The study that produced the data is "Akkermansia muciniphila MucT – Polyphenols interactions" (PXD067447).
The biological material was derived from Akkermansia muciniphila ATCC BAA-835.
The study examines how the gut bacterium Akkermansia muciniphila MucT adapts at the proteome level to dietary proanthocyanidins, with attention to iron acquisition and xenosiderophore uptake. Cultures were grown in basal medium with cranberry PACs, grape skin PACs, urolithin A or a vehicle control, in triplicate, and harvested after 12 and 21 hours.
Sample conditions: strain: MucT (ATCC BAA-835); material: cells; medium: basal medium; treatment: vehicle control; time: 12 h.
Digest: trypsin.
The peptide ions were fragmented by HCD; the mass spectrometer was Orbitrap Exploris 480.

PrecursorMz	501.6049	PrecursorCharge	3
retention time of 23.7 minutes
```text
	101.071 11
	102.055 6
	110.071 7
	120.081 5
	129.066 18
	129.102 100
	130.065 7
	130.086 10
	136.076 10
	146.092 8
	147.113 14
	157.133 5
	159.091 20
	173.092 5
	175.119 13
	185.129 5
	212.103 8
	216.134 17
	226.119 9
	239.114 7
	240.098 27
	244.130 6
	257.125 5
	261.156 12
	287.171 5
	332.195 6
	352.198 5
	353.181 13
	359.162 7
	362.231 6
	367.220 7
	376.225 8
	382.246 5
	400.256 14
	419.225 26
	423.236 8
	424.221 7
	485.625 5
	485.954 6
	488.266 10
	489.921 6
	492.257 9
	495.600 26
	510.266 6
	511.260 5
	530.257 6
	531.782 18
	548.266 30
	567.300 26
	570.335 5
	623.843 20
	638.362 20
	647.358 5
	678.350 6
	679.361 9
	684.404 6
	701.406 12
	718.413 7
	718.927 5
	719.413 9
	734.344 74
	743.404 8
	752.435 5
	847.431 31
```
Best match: QQLASKIWESANK [almost certain, 99%]
PTMs: none
Monoisotopic mass: 1501.7889 Da
Bond coverage: 11 of 12
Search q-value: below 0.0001
Protein match: site-specific DNA-methyltransferase (adenine-specific) (Amuc_1915, B2UNL2)
Location: 4-16
Order not shown by the fragments: none
What each peak is: 147.11 = y1; 261.16 = y2; 332.20 = y3; 419.23 = y4; 548.27 = y5; 734.34 = y6; 847.43 = y7; 424.22 = y7++; 488.27 = y8++; 531.78 = y9++; 567.30 = y10++; 623.84 = y11++; 257.13 = b2; 129.10 = y1-H2O; 130.09 = y1-NH3; 244.13 = y2-NH3; 530.26 = y5-H2O; 359.16 = y6-NH3++; 679.36 = y12-NH3++; 239.11 = b2-H2O; 240.10 = b2-NH3; 352.20 = b3-H2O; 353.18 = b3-NH3; 423.24 = b4-H2O; 510.27 = b5-H2O; 638.36 = b6-H2O; 752.44 = b7-NH3; 376.23 = b7-H2O++; 101.07 = a1; 495.60 = precursor-H2O+++; 157.13 = int LA-CO; 185.13 = int LA; 216.13 = int SK; 287.17 = int ASK; 400.26 = int LASK; 102.06 = imm E; 159.09 = imm W